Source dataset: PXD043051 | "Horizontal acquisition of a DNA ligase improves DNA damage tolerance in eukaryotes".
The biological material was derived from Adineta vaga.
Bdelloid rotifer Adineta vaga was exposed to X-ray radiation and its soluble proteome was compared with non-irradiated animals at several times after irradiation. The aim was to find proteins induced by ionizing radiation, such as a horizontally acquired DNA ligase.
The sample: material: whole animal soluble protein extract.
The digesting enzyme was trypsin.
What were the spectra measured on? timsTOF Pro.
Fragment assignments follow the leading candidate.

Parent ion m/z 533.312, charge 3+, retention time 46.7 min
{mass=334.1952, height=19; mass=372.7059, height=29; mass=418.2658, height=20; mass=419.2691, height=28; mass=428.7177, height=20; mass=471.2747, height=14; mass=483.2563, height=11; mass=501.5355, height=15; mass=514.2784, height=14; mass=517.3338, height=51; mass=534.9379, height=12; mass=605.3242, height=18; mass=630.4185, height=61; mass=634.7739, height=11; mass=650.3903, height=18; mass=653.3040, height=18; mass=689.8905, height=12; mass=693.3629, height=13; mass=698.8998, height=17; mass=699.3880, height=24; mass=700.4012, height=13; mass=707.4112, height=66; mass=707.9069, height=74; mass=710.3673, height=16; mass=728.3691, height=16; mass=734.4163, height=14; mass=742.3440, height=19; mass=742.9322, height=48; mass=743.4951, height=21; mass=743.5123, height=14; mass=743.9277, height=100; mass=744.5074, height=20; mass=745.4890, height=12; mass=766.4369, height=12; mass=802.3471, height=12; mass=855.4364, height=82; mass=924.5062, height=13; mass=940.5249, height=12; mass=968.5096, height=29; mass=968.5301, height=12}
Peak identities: b8 = 855.4364, y13²⁺ M+1 = 707.9069, y13²⁺ = 707.4112, y6 = 630.4185, y5 = 517.3338, y14²⁺ = 742.9322, b9 = 968.5096, y7 = 743.4951, y4 = 418.2658, y13-NH3²⁺ = 698.8998, y14-NH3²⁺ = 734.4163, a9 = 940.5249
Candidates:
1) LADRPSSQLLVASLK, probability 90%
Modified residues: none; Matched intensity: 48%; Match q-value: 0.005; Measured neutral mass: 1596.914 Da